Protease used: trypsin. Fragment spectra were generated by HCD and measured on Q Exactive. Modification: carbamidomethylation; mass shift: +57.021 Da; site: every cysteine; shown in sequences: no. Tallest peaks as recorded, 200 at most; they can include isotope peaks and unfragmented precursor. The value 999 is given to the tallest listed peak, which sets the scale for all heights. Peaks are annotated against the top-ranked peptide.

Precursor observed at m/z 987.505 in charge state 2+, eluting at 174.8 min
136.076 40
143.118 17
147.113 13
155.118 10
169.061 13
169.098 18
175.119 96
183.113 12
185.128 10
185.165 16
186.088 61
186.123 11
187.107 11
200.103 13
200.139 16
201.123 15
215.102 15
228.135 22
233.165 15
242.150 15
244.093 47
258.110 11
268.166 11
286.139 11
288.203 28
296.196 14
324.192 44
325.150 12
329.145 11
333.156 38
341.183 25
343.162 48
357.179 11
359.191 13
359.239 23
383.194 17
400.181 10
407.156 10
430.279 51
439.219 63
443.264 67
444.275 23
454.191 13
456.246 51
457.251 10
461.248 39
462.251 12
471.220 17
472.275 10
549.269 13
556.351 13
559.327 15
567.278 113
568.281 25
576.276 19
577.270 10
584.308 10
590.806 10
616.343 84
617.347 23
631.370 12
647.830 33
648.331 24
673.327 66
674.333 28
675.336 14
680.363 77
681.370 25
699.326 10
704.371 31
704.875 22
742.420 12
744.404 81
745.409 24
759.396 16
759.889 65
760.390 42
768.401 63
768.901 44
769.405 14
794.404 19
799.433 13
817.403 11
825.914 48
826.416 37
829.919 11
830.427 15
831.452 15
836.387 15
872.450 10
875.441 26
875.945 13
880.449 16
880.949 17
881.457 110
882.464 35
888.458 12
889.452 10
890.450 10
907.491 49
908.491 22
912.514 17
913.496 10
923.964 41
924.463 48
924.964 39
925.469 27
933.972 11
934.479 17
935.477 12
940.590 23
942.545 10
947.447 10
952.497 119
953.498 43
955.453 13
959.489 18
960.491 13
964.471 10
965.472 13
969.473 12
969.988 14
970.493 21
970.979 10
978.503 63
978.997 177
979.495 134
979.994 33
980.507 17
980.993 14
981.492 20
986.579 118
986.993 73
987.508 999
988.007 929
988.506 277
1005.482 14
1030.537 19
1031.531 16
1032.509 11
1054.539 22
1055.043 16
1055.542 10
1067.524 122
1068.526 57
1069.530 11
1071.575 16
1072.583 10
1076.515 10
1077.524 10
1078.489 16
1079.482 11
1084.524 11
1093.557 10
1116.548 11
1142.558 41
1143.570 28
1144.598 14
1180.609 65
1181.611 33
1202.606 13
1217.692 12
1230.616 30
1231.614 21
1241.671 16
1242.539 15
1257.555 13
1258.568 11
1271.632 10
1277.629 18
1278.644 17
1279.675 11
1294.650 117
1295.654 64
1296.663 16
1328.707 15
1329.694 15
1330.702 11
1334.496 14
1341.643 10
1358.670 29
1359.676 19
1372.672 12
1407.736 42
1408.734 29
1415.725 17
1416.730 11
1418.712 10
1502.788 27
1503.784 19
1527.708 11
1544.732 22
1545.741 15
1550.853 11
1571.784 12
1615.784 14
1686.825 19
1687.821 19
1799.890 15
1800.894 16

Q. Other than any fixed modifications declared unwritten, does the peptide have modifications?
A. The answer is yes: cyclisation to pyroglutamate on the N-terminus.

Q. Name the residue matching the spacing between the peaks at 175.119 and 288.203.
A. It works out to 113.084, which fits leucine or isoleucine (L/I) (residue mass 113.084).

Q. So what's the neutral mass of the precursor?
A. 1972.995 Da, obtained as 2 × (m/z − 1.00728).

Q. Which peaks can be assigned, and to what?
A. y1 = 175.12; int AI = 185.13; int QG = 186.09; int VD-28 = 187.11; int LN-28 = 200.14; int VD = 215.10; int LN = 228.14; int QL = 242.15; int DQ = 244.09; int GEA = 258.11; y2 = 288.20; a3 = 296.20; b3 = 324.19; int GEAA = 329.15; int VDQ = 343.16; int DQL = 357.18; y3 = 359.24; y4 = 430.28; b4 = 439.22; int LVDQ = 456.25; int LVDQ iso1 = 457.25; int DQLN = 471.22; b5-18 = 549.27; y5 = 559.33; b5 = 567.28; b5 iso1 = 568.28; y11^2+ = 590.81; y6 = 616.34; y6 iso1 = 617.35; y12^2+ = 647.83; y12^2+ iso1 = 648.33; b6 = 680.36; b6 iso1 = 681.37; y13^2+ = 704.37; y13^2+ iso1 = 704.88; y7 = 744.40; y7 iso1 = 745.41; y14-18^2+ = 759.40; y14-17^2+ = 759.89; y14-17^2+ iso1 = 760.39; y14^2+ = 768.40; y14^2+ iso1 = 768.90; y14^2+ iso2 = 769.41; b7 = 794.40; y15-17^2+ = 817.40; y15^2+ = 825.91; y15^2+ iso1 = 826.42; y16^2+ = 875.44; y16^2+ iso1 = 875.95; y8 = 881.46; y8 iso1 = 882.46; b8 = 907.49; b8 iso1 = 908.49; y9-18 = 934.48; y9-18 iso1 = 935.48; y9 = 952.50; y9 iso1 = 953.50; precursor-18^2+ = 978.50; precursor-17^2+ = 979.00; precursor-17^2+ iso1 = 979.50; precursor-17^2+ iso2 = 979.99; precursor^2+ = 987.51; precursor^2+ iso1 = 988.01; precursor^2+ iso2 = 988.51; b9-17 = 1005.48; y10 = 1067.52; y10 iso1 = 1068.53; y10 iso2 = 1069.53; b10 = 1093.56; y11 = 1180.61; y11 iso1 = 1181.61; b11 = 1230.62; b11 iso1 = 1231.61; y12-17 = 1277.63; y12 = 1294.65; y12 iso1 = 1295.65; y12 iso2 = 1296.66; b12-17 = 1341.64; b12 = 1358.67; b12 iso1 = 1359.68; y13 = 1407.74; y13 iso1 = 1408.73; b14-17 = 1527.71; b14 = 1544.73; b14 iso1 = 1545.74; b15 = 1615.78; b16 = 1686.83; b16 iso1 = 1687.82; b17 = 1799.89; b17 iso1 = 1800.89

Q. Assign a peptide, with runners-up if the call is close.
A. (-17.03)-QLVDQLNLDAHQGEAAIR - 99%

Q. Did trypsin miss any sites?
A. Missed sites: 0.

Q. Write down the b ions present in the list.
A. b3, b4, b5, b6, b7, b8, b10, b11, b12, b14, b15, b16 and b17.